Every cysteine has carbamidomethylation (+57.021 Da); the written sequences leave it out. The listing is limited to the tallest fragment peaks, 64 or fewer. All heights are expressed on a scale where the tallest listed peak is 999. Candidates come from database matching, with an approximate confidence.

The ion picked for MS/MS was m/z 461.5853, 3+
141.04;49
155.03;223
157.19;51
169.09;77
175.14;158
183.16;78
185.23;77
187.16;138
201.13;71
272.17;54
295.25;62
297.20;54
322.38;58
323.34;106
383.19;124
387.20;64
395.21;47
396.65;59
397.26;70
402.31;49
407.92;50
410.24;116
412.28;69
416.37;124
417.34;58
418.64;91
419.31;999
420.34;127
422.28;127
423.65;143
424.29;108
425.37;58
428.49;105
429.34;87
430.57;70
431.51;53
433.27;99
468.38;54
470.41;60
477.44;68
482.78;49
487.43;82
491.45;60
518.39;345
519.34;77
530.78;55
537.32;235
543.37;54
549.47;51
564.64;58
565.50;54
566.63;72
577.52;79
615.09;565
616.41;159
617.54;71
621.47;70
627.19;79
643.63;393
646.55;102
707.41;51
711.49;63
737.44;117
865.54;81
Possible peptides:
1. PGPAVDAEKVPFR (prob. 99%)
Mods: none; Mass error: -1.0 ppm; Matched intensity: 53%; Backbone bonds with an ion: 10 of 12; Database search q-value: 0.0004; Order not shown by the fragments: P3-A4, A7-E8
Identified fragments:
141.04;49 <none>
155.03;223 <b2>
157.19;51 <y1-18>
169.09;77 <none>
175.14;158 <y1>
183.16;78 <none>
185.23;77 <none>
187.16;138 <none>
201.13;71 <none>
272.17;54 <none>
295.25;62 <none>
297.20;54 <none>
322.38;58 <y2>
323.34;106 <b4>
383.19;124 <none>
387.20;64 <none>
395.21;47 <none>
396.65;59 <none>
397.26;70 <none>
402.31;49 <y3-17>
407.92;50 <none>
410.24;116 <none>
412.28;69 <none>
416.37;124 <none>
417.34;58 <none>
418.64;91 <none>
419.31;999 <y3>
420.34;127 <y3 13C>
422.28;127 <b5>
423.65;143 <none>
424.29;108 <none>
425.37;58 <none>
428.49;105 <none>
429.34;87 <none>
430.57;70 <none>
431.51;53 <none>
433.27;99 <b9^2>
468.38;54 <none>
470.41;60 <none>
477.44;68 <none>
482.78;49 <b10^2>
487.43;82 <none>
491.45;60 <none>
518.39;345 <y4>
519.34;77 <none>
530.78;55 <none>
537.32;235 <b6>
543.37;54 <none>
549.47;51 <none>
564.64;58 <none>
565.50;54 <none>
566.63;72 <none>
577.52;79 <none>
615.09;565 <y11^2>
616.41;159 <none>
617.54;71 <none>
621.47;70 <none>
627.19;79 <none>
643.63;393 <y12^2>
646.55;102 <y5>
707.41;51 <none>
711.49;63 <none>
737.44;117 <b8>
865.54;81 <b9>

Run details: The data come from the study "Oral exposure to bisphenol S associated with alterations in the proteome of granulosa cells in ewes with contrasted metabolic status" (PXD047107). Source organism: Ovis aries. Experimental condition: strain: Ile-de-France; material: granulosa cells from preovulatory follicles; fraction: gel band 3. Digestion enzyme: trypsin. Measurements were performed with LTQ Orbitrap Velos as the instrument. MS2 resolution: low (0.5 m/z tolerance).